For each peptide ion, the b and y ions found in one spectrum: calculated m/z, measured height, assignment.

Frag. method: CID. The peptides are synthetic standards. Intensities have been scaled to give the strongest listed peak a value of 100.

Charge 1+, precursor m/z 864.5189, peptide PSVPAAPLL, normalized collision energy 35
284.1605 , 2 = b(3)
342.2387 , 36 = y(3)
381.2133 , 2 = b(4)
413.2758 , 9 = y(4)
452.2504 , 6 = b(5)
523.2875 , 67 = b(6)
581.3657 , 100 = y(6)
620.3402 , 10 = b(7)
680.4341 , 11 = y(7)
733.4243 , 51 = b(8)
767.4662 , 1 = y(8)

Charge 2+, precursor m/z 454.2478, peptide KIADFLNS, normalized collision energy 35
220.0928 , 41 = y(2)
242.1863 , 6 = b(2)
313.2234 , 22 = b(3)
333.1768 , 16 = y(3)
344.7050 , 25 = b(6)++
401.7265 , 66 = b(7)++
428.2504 , 31 = b(4)
480.2453 , 22 = y(4)
575.3188 , 41 = b(5)
595.2722 , 19 = y(5)
666.3093 , 9 = y(6)
688.4028 , 100 = b(6)
802.4457 , 88 = b(7)

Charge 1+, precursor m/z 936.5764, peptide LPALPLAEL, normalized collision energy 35
282.1812 , 8 = b(3)
332.1816 , 2 = y(3)
395.2653 , 9 = b(4)
492.3181 , 8 = b(5)
542.3184 , 92 = y(5)
605.4021 , 20 = b(6)
655.4025 , 13 = y(6)
676.4392 , 37 = b(7)
726.4396 , 5 = y(7)
805.4818 , 100 = b(8)
823.4924 , 20 = y(8)

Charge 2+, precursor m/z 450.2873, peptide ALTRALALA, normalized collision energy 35
185.1284 , 13 = b(2)
203.1390 , 12 = y(2)
274.1761 , 12 = y(3)
349.2214 , 14 = b(7)++
387.2602 , 1 = y(4)
405.7634 , 100 = b(8)++
442.2773 , 13 = b(4)
513.3143 , 2 = b(5)
626.3984 , 34 = b(6)
697.4355 , 50 = b(7)
715.4461 , 10 = y(7)
810.5196 , 9 = b(8)

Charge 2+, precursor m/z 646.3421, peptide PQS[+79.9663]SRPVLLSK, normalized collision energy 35
533.7864 , 2 = y(9)++
597.8157 , 100 = y(10)++
636.2501 , 2 = b(5)
656.4341 , 2 = y(6)
899.5673 , 1 = y(8)
1058.5394 , 2 = b(9)

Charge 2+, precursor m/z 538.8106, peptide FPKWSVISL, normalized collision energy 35
219.1339 , 50 = y(2)
245.1284 , 3 = b(2)
332.2180 , 7 = y(3)
373.2234 , 5 = b(3)
416.7500 , 4 = y(7)++
429.7473 , 6 = b(7)++
431.2864 , 1 = y(4)
465.2764 , 15 = y(8)++
473.2633 , 30 = b(8)++
559.3027 , 2 = b(4)
646.3348 , 4 = b(5)
704.3978 , 2 = y(6)
745.4032 , 30 = b(6)
832.4927 , 20 = y(7)
858.4872 , 100 = b(7)
929.5455 , 3 = y(8)
945.5193 , 16 = b(8)

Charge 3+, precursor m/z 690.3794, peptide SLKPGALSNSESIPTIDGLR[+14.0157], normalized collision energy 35
329.2183 , 2 = b(3)
359.2401 , 3 = y(3)
393.2294 , 31 = y(7)++
449.7715 , 2 = y(8)++
474.2671 , 5 = y(4)
542.7853 , 3 = b(11)++
554.3297 , 2 = b(6)
586.3013 , 3 = b(12)++
587.3511 , 5 = y(5)
642.8433 , 24 = b(13)++
658.3463 , 4 = y(12)++
667.4138 , 3 = b(7)
741.8936 , 1 = b(15)++
754.4457 , 1 = b(8)
785.4516 , 100 = y(7)
798.4356 , 2 = b(16)++
855.9491 , 3 = b(17)++
868.4887 , 1 = b(9)
870.9600 , 5 = y(17)++
884.4598 , 8 = b(18)++
898.5356 , 3 = y(8)
935.0074 , 4 = y(18)++
985.5677 , 6 = y(9)
1084.5634 , 2 = b(11)
1171.5953 , 2 = b(12)
1284.6794 , 14 = b(13)